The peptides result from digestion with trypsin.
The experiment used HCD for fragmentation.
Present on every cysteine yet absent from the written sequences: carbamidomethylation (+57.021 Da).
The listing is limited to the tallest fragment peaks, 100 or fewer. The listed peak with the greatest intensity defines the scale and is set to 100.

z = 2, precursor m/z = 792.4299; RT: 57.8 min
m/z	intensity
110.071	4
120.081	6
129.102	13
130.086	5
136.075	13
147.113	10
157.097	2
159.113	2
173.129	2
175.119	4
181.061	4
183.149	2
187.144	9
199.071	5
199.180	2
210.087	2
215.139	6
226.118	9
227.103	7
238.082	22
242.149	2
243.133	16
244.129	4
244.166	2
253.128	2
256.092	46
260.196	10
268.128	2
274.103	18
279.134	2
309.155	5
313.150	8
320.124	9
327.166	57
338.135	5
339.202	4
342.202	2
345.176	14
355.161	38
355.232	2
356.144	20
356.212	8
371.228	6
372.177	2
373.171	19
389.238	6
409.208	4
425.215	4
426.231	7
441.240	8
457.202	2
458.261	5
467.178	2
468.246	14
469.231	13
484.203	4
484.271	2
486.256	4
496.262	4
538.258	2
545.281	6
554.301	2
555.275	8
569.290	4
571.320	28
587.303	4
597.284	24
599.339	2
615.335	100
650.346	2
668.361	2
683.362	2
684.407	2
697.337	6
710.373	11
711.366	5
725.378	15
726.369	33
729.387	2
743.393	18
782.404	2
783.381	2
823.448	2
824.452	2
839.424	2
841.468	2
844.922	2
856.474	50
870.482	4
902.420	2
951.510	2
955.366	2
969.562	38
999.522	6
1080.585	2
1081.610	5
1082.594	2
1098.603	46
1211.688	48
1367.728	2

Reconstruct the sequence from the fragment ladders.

The precursor at m/z 792.4299 with charge 2+ has a neutral mass of 1582.845 Da.

y fragments, read from the C-terminus, starting with one water and one proton (19.018):
y1 147.113: +128.095 = K
y2 260.196: +113.083 = L/I
y3 389.238: +129.042 = E
y5 615.335: +226.097 = a gap, perhaps E + P
y6 743.393: +128.058 = Q
y7 856.474: +113.081 = L/I
y8 969.562: +113.088 = L/I
y9 1098.603: +129.041 = E
y10 1211.688: +113.085 = L/I
From the end of the y ladder to the whole peptide (MH+): 372.16 = possibly W + W

b ions read from the N-terminal end; the starting point is a proton (1.007):
b? 274.103: +273.096 = a gap, perhaps C(+57.02) + L/I, or S + W
b? 373.171: +99.068 = V
b? 486.256: +113.085 = L/I
b? 841.468: +355.212 = a gap (residues unknown)

The steps fix [273.096 Da]VLELLQ[226.097 Da]ELK, where a mass stands for residues that they leave open. I and L are not distinguished.

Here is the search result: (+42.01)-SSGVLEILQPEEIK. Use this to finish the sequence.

- (+42.01)-SSG: calculated 273.096, observed 273.096
- PE: calculated 226.095, observed 226.097
Peptide mass: 1582.845 Da (calculated).

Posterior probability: 99%
Annotation: 147.113 [y1]; 260.196 [y2]; 389.238 [y3]; 615.335 [y5]; 743.393 [y6]; 856.474 [y7]; 969.562 [y8]; 1098.603 [y9]; 1211.688 [y10]; 274.103 [b3]; 373.171 [b4]; 486.256 [b5]; 841.468 [b8]; 129.102 [y1-H2O]; 130.086 [y1-NH3]; 371.228 [y3-H2O]; 725.378 [y6-H2O]; 726.369 [y6-NH3]; 1080.585 [y9-H2O]; 199.071 [b2-H2O]; 256.092 [b3-H2O]; 355.161 [b4-H2O]; 468.246 [b5-H2O]; 597.284 [b6-H2O]; 710.373 [b7-H2O]; 823.448 [b8-H2O]; 951.510 [b9-H2O]; 345.176 [a4]; 458.261 [a5]; 157.097 [internal-GV]; 215.139 [internal-LE-CO]; 226.118 [internal-QP]; 227.103 [internal-PE]; 242.149 [internal-LQ]; 243.133 [internal-LE]; 244.129 [internal-SGV]; 338.135 [internal-PEE-H2O]; 339.202 [internal-LQP]; 342.202 [internal-VLE]; 355.232 [internal-ILQ]; 356.144 [internal-PEE]; 372.177 [internal-EEI]; 469.231 [internal-PEEI]; 484.203 [internal-QPEE]